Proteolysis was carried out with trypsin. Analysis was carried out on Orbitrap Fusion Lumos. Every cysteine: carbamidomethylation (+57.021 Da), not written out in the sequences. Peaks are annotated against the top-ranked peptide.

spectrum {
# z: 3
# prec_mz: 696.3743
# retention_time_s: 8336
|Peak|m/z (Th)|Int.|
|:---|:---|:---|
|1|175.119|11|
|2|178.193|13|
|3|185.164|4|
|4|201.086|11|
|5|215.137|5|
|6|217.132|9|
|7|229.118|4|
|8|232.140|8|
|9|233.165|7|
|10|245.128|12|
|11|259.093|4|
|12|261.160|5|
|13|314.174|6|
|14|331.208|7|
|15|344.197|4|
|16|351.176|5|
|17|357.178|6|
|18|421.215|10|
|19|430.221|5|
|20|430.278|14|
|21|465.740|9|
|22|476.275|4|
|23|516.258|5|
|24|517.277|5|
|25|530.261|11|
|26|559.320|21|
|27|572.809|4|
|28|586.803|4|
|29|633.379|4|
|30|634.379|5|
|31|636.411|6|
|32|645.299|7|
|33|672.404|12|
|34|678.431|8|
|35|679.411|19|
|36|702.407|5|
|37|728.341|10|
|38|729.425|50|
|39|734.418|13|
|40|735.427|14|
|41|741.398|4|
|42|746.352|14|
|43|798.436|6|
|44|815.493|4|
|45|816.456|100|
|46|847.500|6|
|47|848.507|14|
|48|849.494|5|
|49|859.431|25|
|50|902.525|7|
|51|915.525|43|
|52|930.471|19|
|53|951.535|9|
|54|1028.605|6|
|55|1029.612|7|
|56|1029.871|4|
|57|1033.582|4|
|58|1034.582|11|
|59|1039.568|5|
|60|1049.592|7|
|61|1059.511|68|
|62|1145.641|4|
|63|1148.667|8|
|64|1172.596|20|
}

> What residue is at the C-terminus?
Arginine, i.e. R.

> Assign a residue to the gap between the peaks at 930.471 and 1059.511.
The residue mass of glutamate (E) is 129.043, which matches the gap of 129.040.

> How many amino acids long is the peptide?
Peptide length = 20 residues.

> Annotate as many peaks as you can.
y1+	175.119
y2+	232.140
y3+	331.208
y4+	430.278
y5+	559.320
y6+	672.404
y7+	729.425
y8+	816.456
y9+	915.525
y10+	1028.605
b6+	645.299
b7+	746.352
b8+	859.431
b8++	430.221
b9+	930.471
b9++	465.740
b10+	1059.511
b10++	530.261
b11+	1172.596
b11++	586.803
b7-H2O+	728.341
b8-H2O++	421.215
internal-AE	201.086
internal-TL	215.137
y10+ iso1	1029.612

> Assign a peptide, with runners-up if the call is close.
{"KACADVTLAELVSGLEVVGR": "near certain"}
Probably co-isolated: LDQWLTTMLLR [z=2] - b2+ 229.118, b3+ 357.178, y5+ 633.379, y6+ 734.418, y8+ 1033.582